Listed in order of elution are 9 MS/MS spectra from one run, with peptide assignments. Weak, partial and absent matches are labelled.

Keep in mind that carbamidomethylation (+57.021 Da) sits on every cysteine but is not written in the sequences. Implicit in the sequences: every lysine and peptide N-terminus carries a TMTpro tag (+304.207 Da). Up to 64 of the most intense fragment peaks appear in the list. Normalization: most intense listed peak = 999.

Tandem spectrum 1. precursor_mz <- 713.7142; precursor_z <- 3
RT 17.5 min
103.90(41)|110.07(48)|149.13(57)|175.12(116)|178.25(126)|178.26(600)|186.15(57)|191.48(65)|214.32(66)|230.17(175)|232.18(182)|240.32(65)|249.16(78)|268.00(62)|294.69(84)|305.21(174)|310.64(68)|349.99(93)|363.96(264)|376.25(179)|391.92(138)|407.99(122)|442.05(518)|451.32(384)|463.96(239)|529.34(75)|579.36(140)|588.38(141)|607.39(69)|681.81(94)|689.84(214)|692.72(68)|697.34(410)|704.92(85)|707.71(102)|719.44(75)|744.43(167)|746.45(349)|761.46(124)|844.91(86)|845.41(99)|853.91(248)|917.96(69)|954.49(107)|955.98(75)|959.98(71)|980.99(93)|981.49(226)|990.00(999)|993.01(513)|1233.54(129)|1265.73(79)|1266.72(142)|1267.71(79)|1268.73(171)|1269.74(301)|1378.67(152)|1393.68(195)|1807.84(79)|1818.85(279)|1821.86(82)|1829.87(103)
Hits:
* ATQRPPYCDGTHK: 90%
Matched intensity: 28%
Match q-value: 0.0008
Measured neutral mass: 2138.121 Da
Fragment ions:
697.34,b(9)²⁺
451.32,y(1)
746.45,y(4)
689.84,y(9)²⁺
1393.68,b(9)
376.25,b(1)
305.21,tag ion
744.43,b(4)-NH3
1378.67,y(9)
588.38,y(2)
761.46,b(4)
707.71,precursor-H2O³⁺
845.41,b(12)²⁺ 13C
844.91,b(12)²⁺
294.69,y(2)²⁺
110.07,immonium H

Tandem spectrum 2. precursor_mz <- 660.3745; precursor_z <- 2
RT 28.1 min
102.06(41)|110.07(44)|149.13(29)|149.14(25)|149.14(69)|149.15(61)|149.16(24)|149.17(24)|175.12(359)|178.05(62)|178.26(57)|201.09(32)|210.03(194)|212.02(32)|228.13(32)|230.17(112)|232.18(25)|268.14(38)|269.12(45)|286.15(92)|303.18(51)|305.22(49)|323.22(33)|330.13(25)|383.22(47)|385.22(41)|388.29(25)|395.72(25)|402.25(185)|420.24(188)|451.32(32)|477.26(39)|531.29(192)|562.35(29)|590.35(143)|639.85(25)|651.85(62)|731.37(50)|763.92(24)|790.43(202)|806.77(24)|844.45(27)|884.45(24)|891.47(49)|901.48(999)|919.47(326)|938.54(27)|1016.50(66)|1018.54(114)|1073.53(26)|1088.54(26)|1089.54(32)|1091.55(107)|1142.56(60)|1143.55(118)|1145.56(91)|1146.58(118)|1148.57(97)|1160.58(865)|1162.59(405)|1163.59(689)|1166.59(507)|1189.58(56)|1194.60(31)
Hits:
* NLLYEHAR: 40%
Measured neutral mass: 1318.734 Da
Fragment ions:
901.48,y(7)
175.12,y(1)
651.85,precursor-NH3²⁺
305.22,tag ion
383.22,y(3)
110.07,immonium H
102.06,immonium E
884.45,y(7)-NH3
Probable co-eluting peptide: DGLAEEVQR/2 at m/z 660.86, with y(2) 303.18, y(3) 402.25, b(2) 477.26, y(4) 531.29, b(3) 590.35, y(6) 731.37, b(5) 790.43, y(7) 844.45, b(6) 919.47, b(7) 1018.54

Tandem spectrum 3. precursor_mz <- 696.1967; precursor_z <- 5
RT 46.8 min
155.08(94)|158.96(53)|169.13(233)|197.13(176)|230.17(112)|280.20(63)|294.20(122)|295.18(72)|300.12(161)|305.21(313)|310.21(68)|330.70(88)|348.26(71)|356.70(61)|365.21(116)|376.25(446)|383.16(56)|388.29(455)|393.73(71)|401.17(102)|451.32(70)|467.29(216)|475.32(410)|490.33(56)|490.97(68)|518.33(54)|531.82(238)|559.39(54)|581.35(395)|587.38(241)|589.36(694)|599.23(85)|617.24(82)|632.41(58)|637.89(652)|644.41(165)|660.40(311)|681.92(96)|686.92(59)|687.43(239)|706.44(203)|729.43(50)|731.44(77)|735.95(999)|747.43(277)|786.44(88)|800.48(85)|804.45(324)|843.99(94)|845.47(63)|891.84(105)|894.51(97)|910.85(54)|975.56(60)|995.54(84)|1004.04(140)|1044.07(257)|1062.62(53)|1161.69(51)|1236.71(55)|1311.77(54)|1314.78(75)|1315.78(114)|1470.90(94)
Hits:
* AVNASGPGKPSDTSEPVLVEARPGTK: 99%
Matched intensity: 81%
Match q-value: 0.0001
Measured neutral mass: 3475.947 Da
Fragment ions:
735.95,y(11)²⁺
589.36,b(3)
637.89,y(9)²⁺
376.25,b(1)
475.32,b(2)
581.35,y(8)²⁺
804.45,b(6)
305.21,tag ion
660.40,b(4)
747.43,b(5)
1044.07,y(17)²⁺
587.38,int PGK
687.43,y(10)²⁺
531.82,y(7)²⁺
169.13,int PV-CO
467.29,y(6)²⁺
706.44,y(4)
197.13,int PV
644.41,int GPGK
300.12,int PSD
1004.04,b(15)²⁺
891.84,y(20)³⁺
401.17,int PSDT
894.51,y(14)²⁺
1470.90,y(11)
843.99,y(13)²⁺
155.08,int GP
786.44,b(6)-H2O
800.48,y(12)²⁺
995.54,y(16)²⁺
617.24,int PSDTSE
348.26,a(1)
451.32,y(1)
310.21,int PVL
490.97,y(11)³⁺
845.47,b(12)²⁺
686.92,b(9)-H2O²⁺
632.41,a(4)
490.33,int GK
910.85,y(21)³⁺
1062.62,y(7)
1161.69,y(8)
729.43,b(5)-H2O

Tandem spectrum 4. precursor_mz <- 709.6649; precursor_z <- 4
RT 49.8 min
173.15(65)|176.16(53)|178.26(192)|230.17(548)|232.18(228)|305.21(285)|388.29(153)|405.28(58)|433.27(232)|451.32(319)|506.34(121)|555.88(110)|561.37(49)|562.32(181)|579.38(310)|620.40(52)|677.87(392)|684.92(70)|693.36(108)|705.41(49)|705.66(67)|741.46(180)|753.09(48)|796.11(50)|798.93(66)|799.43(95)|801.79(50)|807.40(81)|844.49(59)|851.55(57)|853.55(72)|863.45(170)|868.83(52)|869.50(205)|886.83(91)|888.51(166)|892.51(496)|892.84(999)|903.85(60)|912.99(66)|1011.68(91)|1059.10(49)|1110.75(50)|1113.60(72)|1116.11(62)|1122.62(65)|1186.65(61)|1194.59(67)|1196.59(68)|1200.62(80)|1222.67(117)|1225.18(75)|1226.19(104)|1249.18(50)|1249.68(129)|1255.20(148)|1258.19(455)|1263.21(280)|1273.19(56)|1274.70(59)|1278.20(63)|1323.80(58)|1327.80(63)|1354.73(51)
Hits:
* QEMNKDLEEVKQK: 99%
Matched intensity: 38%
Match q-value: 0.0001
Measured neutral mass: 2834.630 Da
Fragment ions:
677.87,b(6)²⁺
451.32,y(1)
579.38,y(2)
305.21,tag ion
433.27,b(1)
562.32,b(2)
741.46,y(7)²⁺
863.45,b(9)²⁺
506.34,y(3)²⁺
1222.67,b(5)-NH3
555.88,y(4)²⁺
693.36,b(3)
799.43,b(8)²⁺ 13C
1011.68,y(3)
807.40,b(4)
684.92,y(6)²⁺
705.66,precursor-NH3⁴⁺ 13C
912.99,b(10)²⁺
798.93,b(8)²⁺
405.28,a(1)
620.40,y(5)²⁺
1354.73,b(6)
801.79,y(12)³⁺
1110.75,y(4)
705.41,precursor-NH3⁴⁺
561.37,y(2)-H2O
753.09,b(11)³⁺

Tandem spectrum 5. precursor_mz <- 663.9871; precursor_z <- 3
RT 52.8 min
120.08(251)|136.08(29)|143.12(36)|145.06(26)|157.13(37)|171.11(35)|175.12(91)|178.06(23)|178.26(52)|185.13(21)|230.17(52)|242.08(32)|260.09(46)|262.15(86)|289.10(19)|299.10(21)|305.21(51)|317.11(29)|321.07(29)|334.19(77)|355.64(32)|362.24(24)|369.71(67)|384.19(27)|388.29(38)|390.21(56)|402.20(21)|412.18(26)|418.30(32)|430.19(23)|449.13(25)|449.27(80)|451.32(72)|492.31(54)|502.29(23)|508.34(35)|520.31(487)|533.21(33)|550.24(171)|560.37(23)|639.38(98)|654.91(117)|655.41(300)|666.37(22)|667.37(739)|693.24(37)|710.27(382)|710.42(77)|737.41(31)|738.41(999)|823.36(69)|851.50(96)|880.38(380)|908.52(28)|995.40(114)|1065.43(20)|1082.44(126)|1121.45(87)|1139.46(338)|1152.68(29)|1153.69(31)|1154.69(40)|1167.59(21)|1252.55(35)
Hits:
* GSAFAIGSDGLCCQSR: 99%
Matched intensity: 82%
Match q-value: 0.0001
Measured neutral mass: 1988.939 Da
Fragment ions:
738.41,b(5)
667.37,b(4)
520.31,b(3)
710.27,y(5)
880.38,y(7)
1139.46,y(10)
120.08,immonium F
550.24,y(4)
1082.44,y(9)
995.40,y(8)
639.38,a(4)
851.50,b(6)
175.12,y(1)
1121.45,y(10)-H2O
262.15,y(2)
449.27,b(2)
710.42,a(5)
823.36,y(6)
390.21,y(3)
492.31,a(3)
305.21,tag ion
260.09,int GSD
157.13,int AI-CO
693.24,y(5)-NH3
143.12,int IG-CO
171.11,int IG
1252.55,y(11)
533.21,y(4)-NH3
242.08,int GSD-H2O
355.64,y(5)²⁺
321.07,int CC
317.11,int GSDG
908.52,b(7)
145.06,int GS
412.18,y(6)²⁺
449.13,int CCQ
362.24,b(1)
502.29,b(3)-H2O
185.13,int AI
289.10,int CQ

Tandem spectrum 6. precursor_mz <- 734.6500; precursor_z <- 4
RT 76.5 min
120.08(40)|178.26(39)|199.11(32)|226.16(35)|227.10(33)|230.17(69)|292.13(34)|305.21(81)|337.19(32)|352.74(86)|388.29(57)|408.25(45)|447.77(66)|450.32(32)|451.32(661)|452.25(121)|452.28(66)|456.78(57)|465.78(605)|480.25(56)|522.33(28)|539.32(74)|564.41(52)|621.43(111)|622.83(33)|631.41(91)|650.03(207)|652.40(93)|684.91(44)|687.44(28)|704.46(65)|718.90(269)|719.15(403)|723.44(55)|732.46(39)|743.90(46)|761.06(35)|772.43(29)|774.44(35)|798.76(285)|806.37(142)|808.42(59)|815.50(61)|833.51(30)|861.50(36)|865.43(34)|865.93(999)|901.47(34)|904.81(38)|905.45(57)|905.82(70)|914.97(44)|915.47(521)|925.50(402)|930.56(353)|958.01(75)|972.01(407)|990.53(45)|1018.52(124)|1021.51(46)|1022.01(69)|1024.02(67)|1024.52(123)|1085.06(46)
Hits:
* FSIASNYRLEEDVLPEM(ox)GIK: 90%
Matched intensity: 22%
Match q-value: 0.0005
Measured neutral mass: 2934.571 Da
Fragment ions:
451.32,y(1)
930.56,y(6)-CH4SO
621.43,y(3)
652.40,b(3)
305.21,tag ion
539.32,b(2)
452.28,b(1)
704.46,y(4)-CH4SO
723.44,b(4)
564.41,y(2)
914.97,b(13)²⁺
120.08,immonium F
865.43,b(12)²⁺
833.51,y(5)-CH4SO

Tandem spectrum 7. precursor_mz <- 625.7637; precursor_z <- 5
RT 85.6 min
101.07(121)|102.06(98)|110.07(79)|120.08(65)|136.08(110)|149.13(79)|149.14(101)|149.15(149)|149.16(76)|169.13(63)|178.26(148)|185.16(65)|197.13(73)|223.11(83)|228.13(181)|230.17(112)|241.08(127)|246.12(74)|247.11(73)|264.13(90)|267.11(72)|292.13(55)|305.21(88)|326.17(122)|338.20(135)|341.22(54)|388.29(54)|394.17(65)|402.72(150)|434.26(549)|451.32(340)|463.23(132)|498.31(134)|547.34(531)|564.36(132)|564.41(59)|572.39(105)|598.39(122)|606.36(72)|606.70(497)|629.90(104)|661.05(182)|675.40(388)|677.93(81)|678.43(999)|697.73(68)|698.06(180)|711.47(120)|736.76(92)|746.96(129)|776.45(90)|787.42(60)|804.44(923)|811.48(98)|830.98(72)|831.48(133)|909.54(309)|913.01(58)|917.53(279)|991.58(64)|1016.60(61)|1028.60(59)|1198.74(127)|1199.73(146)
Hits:
* ELQELVQYPVEHPDKFLK: 99%
Matched intensity: 73%
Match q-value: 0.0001
Measured neutral mass: 3123.782 Da
Fragment ions:
678.43,y(6)²⁺
804.44,b(4)
434.26,b(1)
547.34,b(2)
606.70,y(10)³⁺
675.40,b(3)
451.32,y(1)
909.54,y(10)²⁺
917.53,b(5)
661.05,y(11)³⁺
228.13,int VQ
498.31,y(7)³⁺
463.23,int PVEH
746.96,y(7)²⁺
326.17,int PVE
101.07,immonium Q
711.47,y(3)
136.08,immonium Y
572.39,y(4)²⁺
629.90,y(5)²⁺
811.48,y(8)²⁺
102.06,immonium E
736.76,y(13)³⁺
776.45,a(4)
264.13,int QY-CO
305.21,tag ion
110.07,immonium H
197.13,int PV
267.11,int EH
120.08,immonium F
169.13,int PV-CO
1016.60,b(6)
787.42,b(4)-NH3
564.41,y(2)
292.13,int QY
341.22,int LVQ

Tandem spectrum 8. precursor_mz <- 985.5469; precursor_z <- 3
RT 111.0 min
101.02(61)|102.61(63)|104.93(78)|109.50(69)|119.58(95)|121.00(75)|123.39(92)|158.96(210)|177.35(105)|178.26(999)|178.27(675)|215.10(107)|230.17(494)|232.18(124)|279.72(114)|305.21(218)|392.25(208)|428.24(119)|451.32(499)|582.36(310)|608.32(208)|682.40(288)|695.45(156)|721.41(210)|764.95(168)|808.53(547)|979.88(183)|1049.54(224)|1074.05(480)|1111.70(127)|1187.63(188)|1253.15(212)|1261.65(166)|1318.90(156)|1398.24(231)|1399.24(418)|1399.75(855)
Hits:
* SSEIEQAVQSLDRNGIDLLMK: 90%
Matched intensity: 37%
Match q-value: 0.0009
Measured neutral mass: 2953.619 Da
Fragment ions:
808.53,y(4)
451.32,y(1)
1074.05,b(17)²⁺
582.36,y(2)
682.40,y(9)²⁺
1049.54,b(7)
305.21,tag ion
721.41,b(4)
392.25,b(1)
608.32,b(3)
979.88,precursor-NH3³⁺
695.45,y(3)

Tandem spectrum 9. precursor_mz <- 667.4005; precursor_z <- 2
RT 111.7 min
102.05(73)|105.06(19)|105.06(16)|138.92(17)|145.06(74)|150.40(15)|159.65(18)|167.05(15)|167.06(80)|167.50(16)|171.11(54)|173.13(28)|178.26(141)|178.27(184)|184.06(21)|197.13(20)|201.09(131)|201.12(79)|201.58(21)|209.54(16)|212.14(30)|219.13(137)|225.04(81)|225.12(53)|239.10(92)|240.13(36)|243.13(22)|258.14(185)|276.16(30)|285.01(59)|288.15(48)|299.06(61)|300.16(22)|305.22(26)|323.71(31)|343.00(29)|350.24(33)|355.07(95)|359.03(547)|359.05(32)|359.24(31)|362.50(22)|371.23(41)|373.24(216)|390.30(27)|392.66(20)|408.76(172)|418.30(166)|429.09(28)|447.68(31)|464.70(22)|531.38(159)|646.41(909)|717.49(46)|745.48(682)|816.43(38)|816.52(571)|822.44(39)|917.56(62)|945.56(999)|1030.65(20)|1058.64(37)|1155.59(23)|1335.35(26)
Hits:
* LLDVAELGSL: 99%
Matched intensity: 65%
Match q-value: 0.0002
Measured neutral mass: 1332.786 Da
Fragment ions:
945.56,b(6)
646.41,b(3)
745.48,b(4)
816.52,b(5)
258.14,y(3)-H2O
418.30,b(1)
531.38,b(2)
219.13,y(2)
201.09,int AE
201.12,y(2)-H2O
145.06,int GS
102.05,immonium E
917.56,a(6)
171.11,int VA
225.12,int EL-H2O
717.49,a(4)
371.23,y(4)-H2O
1058.64,b(7)
276.16,y(3)
390.30,a(1)
305.22,tag ion
243.13,int EL
300.16,int VAE
1030.65,a(7)

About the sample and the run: The sample material stems from Mus musculus. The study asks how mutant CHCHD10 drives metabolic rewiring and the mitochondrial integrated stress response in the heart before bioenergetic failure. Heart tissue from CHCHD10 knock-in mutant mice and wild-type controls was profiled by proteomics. Conditions of this sample: material: heart. Proteins were proteolysed with trypsin. Mass spectrometer Orbitrap Fusion Lumos, fragmentation HCD.